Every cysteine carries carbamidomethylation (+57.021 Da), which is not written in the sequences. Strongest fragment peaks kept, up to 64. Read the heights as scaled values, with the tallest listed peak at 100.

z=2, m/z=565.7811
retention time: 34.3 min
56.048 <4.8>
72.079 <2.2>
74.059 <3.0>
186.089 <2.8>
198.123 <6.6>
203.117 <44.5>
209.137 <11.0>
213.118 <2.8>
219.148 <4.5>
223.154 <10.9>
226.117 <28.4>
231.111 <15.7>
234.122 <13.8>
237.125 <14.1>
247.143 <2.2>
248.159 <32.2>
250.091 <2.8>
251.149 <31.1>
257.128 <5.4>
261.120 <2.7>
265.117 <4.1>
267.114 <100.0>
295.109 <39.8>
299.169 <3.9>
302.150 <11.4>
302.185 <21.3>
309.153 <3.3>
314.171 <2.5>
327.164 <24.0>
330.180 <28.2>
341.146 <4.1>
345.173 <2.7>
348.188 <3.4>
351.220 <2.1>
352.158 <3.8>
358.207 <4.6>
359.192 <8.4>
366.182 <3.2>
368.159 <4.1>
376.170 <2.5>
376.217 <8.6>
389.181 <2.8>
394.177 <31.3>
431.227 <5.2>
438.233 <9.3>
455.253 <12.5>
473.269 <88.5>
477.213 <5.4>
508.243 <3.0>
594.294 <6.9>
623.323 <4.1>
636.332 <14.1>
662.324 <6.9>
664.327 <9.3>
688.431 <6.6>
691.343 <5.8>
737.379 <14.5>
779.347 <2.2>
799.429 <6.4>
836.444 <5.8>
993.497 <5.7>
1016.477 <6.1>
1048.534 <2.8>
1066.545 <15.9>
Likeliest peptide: M[+15.9949]FVTYPQTK [99%]
Modified residues: oxidation on M1; Error: -0.1 ppm; Share of listed intensity explained: 63%; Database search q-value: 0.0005
Peak assignments: 72.079: imm V, 74.059: imm T, 198.123: internal PQ-CO, 219.148: internal FV-CO, 226.117: internal PQ, 231.111: b_2-CH4SO, 247.143: internal FV, 248.159: y_2, 261.120: internal YP, 265.117: internal TY, 267.114: a_2, 295.109: b_2, 309.153: internal PQT-H2O, 327.164: internal PQT, 330.180: b_3-CH4SO, 348.188: internal FVT, 358.207: y_3-H2O, 359.192: y_3-NH3, 366.182: a_3, 376.170: b_3-H2O, 376.217: y_3, 389.181: internal YPQ, 394.177: b_3, 431.227: b_4-CH4SO, 473.269: y_4, 477.213: b_4-H2O, 636.332: y_5, 691.343: b_6-CH4SO, 737.379: y_6, 836.444: y_7

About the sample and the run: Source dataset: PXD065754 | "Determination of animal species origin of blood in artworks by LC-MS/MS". Experimental condition: extract: tryptic peptide digest. The digestion used trypsin. The measurements were made on timsTOF HT.